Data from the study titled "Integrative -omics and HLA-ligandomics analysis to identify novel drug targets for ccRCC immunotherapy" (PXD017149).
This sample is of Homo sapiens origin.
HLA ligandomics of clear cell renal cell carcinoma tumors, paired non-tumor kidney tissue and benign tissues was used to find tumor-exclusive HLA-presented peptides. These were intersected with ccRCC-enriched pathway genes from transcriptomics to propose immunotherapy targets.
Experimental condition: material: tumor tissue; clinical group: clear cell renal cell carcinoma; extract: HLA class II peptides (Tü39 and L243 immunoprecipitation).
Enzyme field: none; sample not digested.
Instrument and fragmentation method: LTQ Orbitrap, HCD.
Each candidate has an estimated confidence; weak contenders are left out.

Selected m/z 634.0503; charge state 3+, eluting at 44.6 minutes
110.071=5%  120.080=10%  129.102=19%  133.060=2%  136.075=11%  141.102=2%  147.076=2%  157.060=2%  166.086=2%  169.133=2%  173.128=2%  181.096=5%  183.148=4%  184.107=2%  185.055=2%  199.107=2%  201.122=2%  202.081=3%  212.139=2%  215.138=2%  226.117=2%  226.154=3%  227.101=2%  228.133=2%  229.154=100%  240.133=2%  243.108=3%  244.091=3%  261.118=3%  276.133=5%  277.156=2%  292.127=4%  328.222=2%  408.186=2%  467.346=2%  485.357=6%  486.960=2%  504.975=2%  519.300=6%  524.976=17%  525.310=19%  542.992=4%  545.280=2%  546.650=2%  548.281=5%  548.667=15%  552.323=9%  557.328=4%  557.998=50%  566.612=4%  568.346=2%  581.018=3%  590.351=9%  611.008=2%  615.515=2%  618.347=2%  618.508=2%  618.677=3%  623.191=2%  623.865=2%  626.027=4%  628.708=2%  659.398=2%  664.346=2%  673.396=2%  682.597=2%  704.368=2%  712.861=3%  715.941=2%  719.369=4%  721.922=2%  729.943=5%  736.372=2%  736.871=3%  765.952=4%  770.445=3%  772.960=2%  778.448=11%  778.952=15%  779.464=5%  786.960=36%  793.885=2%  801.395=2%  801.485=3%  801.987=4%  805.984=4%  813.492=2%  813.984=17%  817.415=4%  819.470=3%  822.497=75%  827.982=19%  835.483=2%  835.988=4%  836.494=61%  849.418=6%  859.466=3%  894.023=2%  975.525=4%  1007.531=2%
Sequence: NIRHRRGEKVVINVPI (good, 90%)
Modified residues: none; Chemical formula: C83H146N30O21; Calculated mass: 1899.1279 Da; Bond coverage: 6 of 15; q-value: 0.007; Source protein: Glutamate--cysteine ligase catalytic subunit (GCLC, P48506); Measured neutral mass: 1899.129 Da; Residues the ladder does not order: N1-I2, R3-V10, P15-I16
Peak labels:
110.071: immonium H
184.107: b3-NH3++
228.133: b2+
229.154: y2+
328.222: y3+
623.865: b10++
673.396: b11++
729.943: b12++
778.448: b13-NH3++
778.952: b13-NH3++ isotope
786.960: b13++
827.982: b14-NH3++
836.494: b14++